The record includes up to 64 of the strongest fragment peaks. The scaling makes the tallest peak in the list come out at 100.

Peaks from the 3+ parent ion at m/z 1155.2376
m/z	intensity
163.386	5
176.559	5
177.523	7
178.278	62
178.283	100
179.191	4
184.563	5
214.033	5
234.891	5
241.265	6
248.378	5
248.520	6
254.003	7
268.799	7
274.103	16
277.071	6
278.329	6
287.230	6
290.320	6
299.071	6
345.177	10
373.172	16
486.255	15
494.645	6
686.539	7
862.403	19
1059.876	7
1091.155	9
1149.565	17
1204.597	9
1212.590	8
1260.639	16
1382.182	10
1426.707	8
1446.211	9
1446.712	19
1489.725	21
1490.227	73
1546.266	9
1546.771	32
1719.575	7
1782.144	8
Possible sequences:
- SGEVLSQNEIDALLSAISTGEMDAEELKKEEK, possible, 60%
- none of these, possible, 40%
Interpreted peaks: 274.103 [b3]; 345.177 [a4]; 373.172 [b4]; 486.255 [b5]; 862.403 [y15²⁺]; 1149.565 [parent-NH3³⁺]; 1260.639 [y23²⁺]; 1382.182 [y25²⁺]; 1446.211 [y26²⁺]; 1446.712 [y26²⁺+i]; 1489.725 [y27²⁺]; 1546.266 [y28²⁺]

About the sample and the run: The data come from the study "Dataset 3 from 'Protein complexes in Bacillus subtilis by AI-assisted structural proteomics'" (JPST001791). The sample derives from Bacillus subtilis subsp. subtilis str. 168. In-cell crosslinking mass spectrometry with the cleavable crosslinker DSSO was used to map protein-protein interactions in Bacillus subtilis. For this dataset the soluble proteome of crosslinked cells was separated by protein size exclusion chromatography into pools, each digested, with crosslinked peptides enriched and fractionated by cation exchange and peptide size exclusion chromatography before LC-MS; results were used to validate AlphaFold-Multimer models. The sample: strain: 168; material: cells, soluble proteome; treatment: in-cell crosslinking with DSSO; extract: crosslinked peptides enriched by cation exchange and size exclusion chromatography. Proteolysis: trypsin. The peptides were measured on Orbitrap Fusion Lumos.